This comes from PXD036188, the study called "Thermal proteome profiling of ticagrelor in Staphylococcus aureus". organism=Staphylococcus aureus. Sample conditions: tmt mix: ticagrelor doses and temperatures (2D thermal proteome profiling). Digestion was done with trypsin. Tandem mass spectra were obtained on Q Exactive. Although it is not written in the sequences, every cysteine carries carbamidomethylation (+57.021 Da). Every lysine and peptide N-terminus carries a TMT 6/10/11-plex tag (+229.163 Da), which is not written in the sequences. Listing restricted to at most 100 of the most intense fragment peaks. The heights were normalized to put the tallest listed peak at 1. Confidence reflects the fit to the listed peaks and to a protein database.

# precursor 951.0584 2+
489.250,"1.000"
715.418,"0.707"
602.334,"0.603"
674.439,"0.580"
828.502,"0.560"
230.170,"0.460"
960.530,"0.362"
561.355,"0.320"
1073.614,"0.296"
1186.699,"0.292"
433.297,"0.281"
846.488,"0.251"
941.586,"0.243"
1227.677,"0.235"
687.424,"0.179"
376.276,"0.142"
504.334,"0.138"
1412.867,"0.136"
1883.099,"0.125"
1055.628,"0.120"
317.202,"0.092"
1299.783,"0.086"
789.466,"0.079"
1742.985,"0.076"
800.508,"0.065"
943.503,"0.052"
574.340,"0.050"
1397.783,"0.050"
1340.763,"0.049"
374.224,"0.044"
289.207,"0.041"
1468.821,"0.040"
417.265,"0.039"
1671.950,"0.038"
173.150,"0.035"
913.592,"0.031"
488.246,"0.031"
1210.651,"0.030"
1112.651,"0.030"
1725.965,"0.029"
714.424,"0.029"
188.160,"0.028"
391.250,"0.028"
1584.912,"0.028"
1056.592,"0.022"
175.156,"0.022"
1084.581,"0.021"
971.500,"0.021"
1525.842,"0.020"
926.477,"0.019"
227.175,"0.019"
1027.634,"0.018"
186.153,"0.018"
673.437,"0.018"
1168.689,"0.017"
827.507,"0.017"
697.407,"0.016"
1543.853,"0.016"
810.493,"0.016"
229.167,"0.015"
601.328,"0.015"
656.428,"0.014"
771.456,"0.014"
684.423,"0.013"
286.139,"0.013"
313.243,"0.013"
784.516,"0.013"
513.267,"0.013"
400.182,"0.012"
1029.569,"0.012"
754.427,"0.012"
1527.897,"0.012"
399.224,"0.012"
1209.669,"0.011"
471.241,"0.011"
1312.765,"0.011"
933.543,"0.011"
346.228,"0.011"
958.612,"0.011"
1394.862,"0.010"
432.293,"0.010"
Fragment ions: 376.276 -> y1+ +K, 433.297 -> y2+ +G, 504.334 -> y3+ +A, 561.355 -> y4+ +G, 674.439 -> y5+ +L, 789.466 -> y6+ +D, 846.488 -> y7+ +G, 960.530 -> y8+ +N, 1073.614 -> y9+ +L, 1186.699 -> y10+ +L, 1299.783 -> y11+ +I, 1412.867 -> y12+ +L, 1527.897 -> y13+ +D, 1584.912 -> y14+ +G, 317.202 -> b1+ +S, 374.224 -> b2+ +G, 489.250 -> b3+ +D, 602.334 -> b4+ +L, 715.418 -> b5+ +I, 828.502 -> b6+ +L, 941.586 -> b7+ +L, 1055.628 -> b8+ +N, 1112.651 -> b9+ +G, 1227.677 -> b10+ +D, 1340.763 -> b11+ +L, 1397.783 -> b12+ +G, 1468.821 -> b13+ +A, 1525.842 -> b14+ +G, 771.456 -> y6-H2O+, 943.503 -> y8-NH3+, 1056.592 -> y9-NH3+, 1168.689 -> y10-H2O+, 1394.862 -> y12-H2O+, 471.241 -> b3-H2O+, 697.407 -> b5-H2O+, 810.493 -> b6-H2O+, 1209.669 -> b10-H2O+, 1210.651 -> b10-NH3+, 289.207 -> a1+, 346.228 -> a2+, 574.340 -> a4+, 687.424 -> a5+, 800.508 -> a6+, 913.592 -> a7+, 1027.634 -> a8+, 1312.765 -> a11+, 227.175 -> internal-LI, 286.139 -> internal-GDL, 399.224 -> internal-GDLI, 400.182 -> internal-LNGD, 230.170 -> whole tag
Proposed peptide: SGDLILLNGDLGAGK
Chance of being right: 99%
PTMs: only the fixed ones; Precursor error: -0.7 ppm; Cleavages seen: 14 of 14; Precursor neutral mass: 1900.102 Da